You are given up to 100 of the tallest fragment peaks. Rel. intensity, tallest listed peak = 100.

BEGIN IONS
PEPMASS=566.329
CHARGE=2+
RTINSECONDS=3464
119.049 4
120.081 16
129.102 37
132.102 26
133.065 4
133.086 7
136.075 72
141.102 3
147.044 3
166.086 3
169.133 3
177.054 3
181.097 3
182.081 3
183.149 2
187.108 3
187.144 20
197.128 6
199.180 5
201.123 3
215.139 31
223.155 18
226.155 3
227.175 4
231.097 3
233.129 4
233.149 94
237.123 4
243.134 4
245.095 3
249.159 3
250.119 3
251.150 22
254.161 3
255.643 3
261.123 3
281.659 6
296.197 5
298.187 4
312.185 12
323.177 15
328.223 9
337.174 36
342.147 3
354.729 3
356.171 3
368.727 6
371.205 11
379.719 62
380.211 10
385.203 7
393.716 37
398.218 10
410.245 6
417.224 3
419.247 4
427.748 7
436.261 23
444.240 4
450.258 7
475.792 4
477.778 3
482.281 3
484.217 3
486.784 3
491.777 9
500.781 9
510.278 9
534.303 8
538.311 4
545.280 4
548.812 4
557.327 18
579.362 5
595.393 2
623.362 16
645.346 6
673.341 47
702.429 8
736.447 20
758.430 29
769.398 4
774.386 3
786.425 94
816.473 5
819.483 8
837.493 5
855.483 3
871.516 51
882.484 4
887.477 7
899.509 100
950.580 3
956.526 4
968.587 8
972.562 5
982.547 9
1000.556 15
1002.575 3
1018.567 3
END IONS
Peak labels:
132.102 y1 +L
233.149 y2 +T
968.587 y8
261.123 b2 +YP
417.224 b3 +R
545.280 b4 +Q
673.341 b5 +Q
337.174 b5^2+
786.425 b6 +L
393.716 b6^2+
899.509 b7 +L
450.258 b7^2+
1000.556 b8 +T
500.781 b8^2+
215.139 y2-H2O
328.223 y3-H2O
950.580 y8-H2O
475.792 y8-H2O^2+
769.398 b6-NH3
385.203 b6-NH3^2+
882.484 b7-NH3
982.547 b8-H2O
491.777 b8-H2O^2+
233.129 a2
645.346 a5
758.430 a6
871.516 a7
972.562 a8
557.327 prec-H2O^2+
199.180 internal LL-CO
227.175 internal LL
254.161 internal PR
510.278 internal PRQQ
623.362 internal PRQQL
736.447 internal PRQQLL
136.075 imm Y
Putative peptide: YPRQQLLTL
Estimated probability: 99%
Explained intensity: 63% | Bond coverage: 8 of 8 | Organism: Homo sapiens | Neutral mass: 1130.643 Da | Order not shown by the fragments: none

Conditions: Source species: Homo sapiens. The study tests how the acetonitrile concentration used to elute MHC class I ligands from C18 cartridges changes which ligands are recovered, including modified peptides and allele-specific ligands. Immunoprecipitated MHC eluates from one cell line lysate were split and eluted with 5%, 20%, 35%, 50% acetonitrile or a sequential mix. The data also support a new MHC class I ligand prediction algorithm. W6/32 immunoprecipitation of MHC class I from CHAPS lysates, TFA elution, split onto C18 Sep-Pak with 5/20/35/50% ACN or sequential elution, C18 desalting; nanoLC (EASY-nLC 1200, C18-AQ, 44 min) on Orbitrap Exploris 480 / Q Exactive, DDA. No protease step here; the peptides were measured undigested. Ion dissociation was performed by HCD.